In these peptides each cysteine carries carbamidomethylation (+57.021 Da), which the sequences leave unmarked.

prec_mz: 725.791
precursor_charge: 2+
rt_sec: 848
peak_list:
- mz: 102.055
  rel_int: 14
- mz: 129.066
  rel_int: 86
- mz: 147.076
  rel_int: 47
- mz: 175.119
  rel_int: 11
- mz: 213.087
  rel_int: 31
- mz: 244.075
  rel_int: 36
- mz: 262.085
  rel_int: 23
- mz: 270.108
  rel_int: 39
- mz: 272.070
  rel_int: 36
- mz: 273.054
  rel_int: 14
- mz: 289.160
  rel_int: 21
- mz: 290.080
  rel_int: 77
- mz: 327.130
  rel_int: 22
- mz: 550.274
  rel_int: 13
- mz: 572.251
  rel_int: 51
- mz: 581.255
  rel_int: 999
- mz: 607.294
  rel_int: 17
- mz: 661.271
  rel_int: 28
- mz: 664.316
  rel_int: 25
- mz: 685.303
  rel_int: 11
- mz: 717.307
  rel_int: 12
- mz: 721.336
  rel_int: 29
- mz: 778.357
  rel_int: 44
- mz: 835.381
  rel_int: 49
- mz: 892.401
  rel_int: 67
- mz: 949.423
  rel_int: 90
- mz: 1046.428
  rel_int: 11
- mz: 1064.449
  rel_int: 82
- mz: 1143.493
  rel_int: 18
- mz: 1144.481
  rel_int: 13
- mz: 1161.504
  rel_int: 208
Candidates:
1. ECPN[Deamidated]GGGGGGGGGFGGR [99%]
Formula: C56H83N21O23S; Intensity explained: 87%; Cleavages seen: 13 of 16; Neutral mass: 1449.567 Da
Peak annotations: 102.055 -> a1; 175.119 -> y1; 213.087 -> int. PN[Deamidated]; 262.085 -> a2; 270.108 -> int. PN[Deamidated]G; 272.070 -> b2-H2O; 289.160 -> y3; 290.080 -> b2; 327.130 -> int. PN[Deamidated]GG; 550.274 -> y6; 581.255 -> y15^2+; 607.294 -> y7; 661.271 -> y16^2+; 664.316 -> y8; 721.336 -> y9; 778.357 -> y10; 835.381 -> y11; 892.401 -> y12; 949.423 -> y13; 1064.449 -> y14; 1144.481 -> y15-NH3; 1161.504 -> y15

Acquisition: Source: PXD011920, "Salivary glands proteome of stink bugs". Sample details: material: salivary glands (mature females); extract: soluble protein, trypsin digest. The proteins underwent trypsin digestion. The instrument in this experiment was Q Exactive Plus.